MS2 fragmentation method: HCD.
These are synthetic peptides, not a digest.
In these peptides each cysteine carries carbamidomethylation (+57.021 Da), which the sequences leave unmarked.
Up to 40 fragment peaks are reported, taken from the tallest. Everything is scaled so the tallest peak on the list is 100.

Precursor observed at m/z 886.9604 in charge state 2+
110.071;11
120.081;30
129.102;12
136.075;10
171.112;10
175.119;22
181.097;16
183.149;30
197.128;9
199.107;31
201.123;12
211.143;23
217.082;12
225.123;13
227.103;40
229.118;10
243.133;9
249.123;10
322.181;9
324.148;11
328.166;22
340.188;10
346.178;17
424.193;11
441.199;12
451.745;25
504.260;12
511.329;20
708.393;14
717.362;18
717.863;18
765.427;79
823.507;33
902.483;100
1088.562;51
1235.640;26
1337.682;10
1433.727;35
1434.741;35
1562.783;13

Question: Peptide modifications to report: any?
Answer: No, none to report.

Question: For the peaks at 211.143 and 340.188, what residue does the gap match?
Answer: Between the peaks lies a gap of 129.045, matching glutamate (E), for which the residue mass is 129.043.

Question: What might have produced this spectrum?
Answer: LPEPTFWHGSVSIFR [0.99]

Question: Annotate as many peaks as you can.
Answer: 110.071 (H immonium); 120.081 (F immonium); 171.112 (int(PT-CO)); 175.119 (y1); 181.097 (int(PT-H2O)); 183.149 (a2); 199.107 (int(PT)); 201.123 (int(SI)); 211.143 (b2); 227.103 (int(PE)); 249.123 (int(TF)); 322.181 (y2); 324.148 (int(WH)); 328.166 (int(PTF-H2O)); 340.188 (b3); 346.178 (int(PTF)); 451.745 (y8 2+); 708.393 (y6); 717.362 (y12 2+); 717.863 (y12 2+ 13C); 765.427 (y7); 902.483 (y8); 1088.562 (y9); 1235.640 (y10); 1433.727 (y12); 1434.741 (y12 13C); 1562.783 (y13)

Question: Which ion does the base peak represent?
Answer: The annotation at m/z 902.483 is y8, which stands for the last 8 residues (HGSVSIFR), charge 1+.